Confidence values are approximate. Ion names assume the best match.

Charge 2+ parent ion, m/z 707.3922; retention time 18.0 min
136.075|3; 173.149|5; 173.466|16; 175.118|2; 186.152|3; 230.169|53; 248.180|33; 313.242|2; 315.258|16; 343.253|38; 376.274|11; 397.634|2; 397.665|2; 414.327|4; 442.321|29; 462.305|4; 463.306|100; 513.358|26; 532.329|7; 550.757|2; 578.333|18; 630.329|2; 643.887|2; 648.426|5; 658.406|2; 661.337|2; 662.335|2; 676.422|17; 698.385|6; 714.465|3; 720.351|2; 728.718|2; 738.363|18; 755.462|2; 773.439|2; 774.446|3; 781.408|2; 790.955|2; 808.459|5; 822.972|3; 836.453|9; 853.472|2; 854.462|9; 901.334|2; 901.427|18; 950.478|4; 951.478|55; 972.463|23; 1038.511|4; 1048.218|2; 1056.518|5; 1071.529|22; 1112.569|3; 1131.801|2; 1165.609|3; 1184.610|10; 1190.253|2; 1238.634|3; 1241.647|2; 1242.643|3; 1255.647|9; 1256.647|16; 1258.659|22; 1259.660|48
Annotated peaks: y1 = 376.274 | y2 = 463.306 | y3 = 578.333 | y4 = 738.363 | y5 = 901.427 | y6 = 972.463 | y7 = 1071.529 | b1 = 343.253 | b2 = 442.321 | b3 = 513.358 | b4 = 676.422 | b5 = 836.453 | b6 = 951.478 | b7 = 1038.511 | y4-H2O = 720.351 | b4-H2O = 658.406 | a1 = 315.258 | a2 = 414.327 | a4 = 648.426 | a5 = 808.459 | precursor-H2O++ = 698.385 | Imm-Y = 136.075 | cleaved tag = 230.169
Putative IDs:
* (+229.16)-LVAYC(+57.02)N(+0.98)SK(+229.16) | 0.99
Monoisotopic mass: 1412.7739 Da | Explained intensity: 66% | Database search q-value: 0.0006 | Source protein: Reductase-like protein (CTHT_0035900, G0S725) | Protein positions: 188-195 | Protein's organism: Chaetomium thermophilum

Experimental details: Species of origin: Thermochaetoides thermophila. Sample conditions: strain: CGMCC 3.17990; material: mycelium; medium: CCM medium; time: 3 days growth; temperature: 30, 50 and 55 °C mixed in one TMT set; fraction: 8. Digestion enzyme: trypsin. Which instrument and fragmentation? Q Exactive Plus and HCD.